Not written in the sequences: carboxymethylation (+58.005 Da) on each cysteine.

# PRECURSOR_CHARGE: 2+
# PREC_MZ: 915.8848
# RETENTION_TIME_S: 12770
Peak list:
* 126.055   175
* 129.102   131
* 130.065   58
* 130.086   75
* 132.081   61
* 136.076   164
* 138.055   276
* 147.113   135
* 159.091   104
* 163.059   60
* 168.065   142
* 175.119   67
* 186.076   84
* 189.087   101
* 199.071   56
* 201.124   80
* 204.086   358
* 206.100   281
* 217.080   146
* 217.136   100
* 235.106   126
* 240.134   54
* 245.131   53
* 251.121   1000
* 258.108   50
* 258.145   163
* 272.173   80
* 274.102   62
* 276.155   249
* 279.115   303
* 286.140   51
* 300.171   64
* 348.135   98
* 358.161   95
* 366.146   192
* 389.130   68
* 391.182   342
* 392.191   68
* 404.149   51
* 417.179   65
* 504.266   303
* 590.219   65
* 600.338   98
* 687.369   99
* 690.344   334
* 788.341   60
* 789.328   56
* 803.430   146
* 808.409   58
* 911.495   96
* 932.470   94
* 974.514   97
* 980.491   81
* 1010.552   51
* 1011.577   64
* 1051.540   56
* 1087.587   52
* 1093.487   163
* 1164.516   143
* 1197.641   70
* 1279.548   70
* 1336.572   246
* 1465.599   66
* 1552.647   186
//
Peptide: MFSEGDACELWIDEK
Assignment confidence: very high
Modifications: only the fixed ones
Chemical formula: C79H115N17O29S2
Calculated monoisotopic mass: 1829.7488 Da
Error: +3.4 ppm
Backbone bonds with an ion: 13 of 14
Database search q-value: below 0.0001
From protein: Spectrin beta chain (SPTBN1, U3CSG0)
Position in protein: 854-868
Precursor neutral mass: 1829.755 Da
Order not fixed by the main ion series: M1-F2
Ions assigned:
129.102 → y1-H2O
130.086 → y1-NH3
147.113 → y1
159.091 → imm(W)
189.087 → internal SE-CO
199.071 → internal SE-H2O
217.080 → internal SE
235.106 → internal FS
251.121 → a2
258.145 → y2-H2O
272.173 → internal LW-CO
274.102 → internal SEG
276.155 → y2
279.115 → b2
300.171 → internal LW
348.135 → b3-H2O
358.161 → internal IDE
366.146 → b3
389.130 → internal SEGD
391.182 → y3
404.149 → internal CEL
504.266 → y4
690.344 → y5
803.430 → y6
932.470 → y7
1093.487 → y8
1164.516 → y9
1279.548 → y10
1336.572 → y11
1552.647 → y13

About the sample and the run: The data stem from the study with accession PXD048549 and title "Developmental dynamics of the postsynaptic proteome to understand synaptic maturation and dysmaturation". The study covers Callithrix jacchus and Mus musculus. Sample conditions: health: normal; time: adult; extract: postsynaptic density fraction. enzyme=trypsin. The measurements used Q Exactive HF-X as the mass spectrometer and HCD for fragmentation.